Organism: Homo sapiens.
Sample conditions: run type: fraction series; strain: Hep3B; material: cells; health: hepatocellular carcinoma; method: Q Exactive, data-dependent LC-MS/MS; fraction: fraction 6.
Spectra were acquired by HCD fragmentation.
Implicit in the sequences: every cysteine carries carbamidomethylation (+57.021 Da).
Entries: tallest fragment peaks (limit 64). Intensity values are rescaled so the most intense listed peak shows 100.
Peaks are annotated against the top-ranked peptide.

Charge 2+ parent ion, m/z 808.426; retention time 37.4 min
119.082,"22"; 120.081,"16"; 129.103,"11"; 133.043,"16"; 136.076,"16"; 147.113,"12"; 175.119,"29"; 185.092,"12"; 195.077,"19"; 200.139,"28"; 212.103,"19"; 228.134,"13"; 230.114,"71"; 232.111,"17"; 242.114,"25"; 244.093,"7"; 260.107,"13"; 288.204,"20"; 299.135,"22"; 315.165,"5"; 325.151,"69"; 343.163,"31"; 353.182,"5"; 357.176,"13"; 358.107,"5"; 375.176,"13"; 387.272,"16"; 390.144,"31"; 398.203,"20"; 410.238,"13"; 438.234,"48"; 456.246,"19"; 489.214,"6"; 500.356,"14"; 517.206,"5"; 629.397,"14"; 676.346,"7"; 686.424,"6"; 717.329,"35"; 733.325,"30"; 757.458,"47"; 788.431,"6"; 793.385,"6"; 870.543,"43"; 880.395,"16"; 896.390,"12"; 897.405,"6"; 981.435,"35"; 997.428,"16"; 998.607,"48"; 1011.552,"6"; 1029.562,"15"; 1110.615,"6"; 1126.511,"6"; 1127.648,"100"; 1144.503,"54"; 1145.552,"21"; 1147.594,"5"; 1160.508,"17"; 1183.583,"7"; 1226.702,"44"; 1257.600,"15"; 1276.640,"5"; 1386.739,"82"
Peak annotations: 133.04 -> immonium C(cam), 175.12 -> y1, 212.10 -> b2-H2O, 230.11 -> b2, 232.11 -> int(CV-CO), 260.11 -> int(CV), 288.20 -> y2, 357.18 -> int(VEQ), 387.27 -> y3, 390.14 -> b3, 489.21 -> b4, 500.36 -> y4, 517.21 -> int(QCVE), 629.40 -> y5, 757.46 -> y6, 870.54 -> y7, 998.61 -> y8, 1110.62 -> y9-NH3, 1127.65 -> y9, 1226.70 -> y10, 1386.74 -> y11
Interpretation: TQCVEQIQELVLR (0.99)
Mods: only the fixed ones
Formula: C68H118N20O23S
Calculated monoisotopic mass: 1614.8399 Da
Organism: Homo sapiens
Precursor neutral mass: 1614.837 Da
Residues the ladder does not order: T1-Q2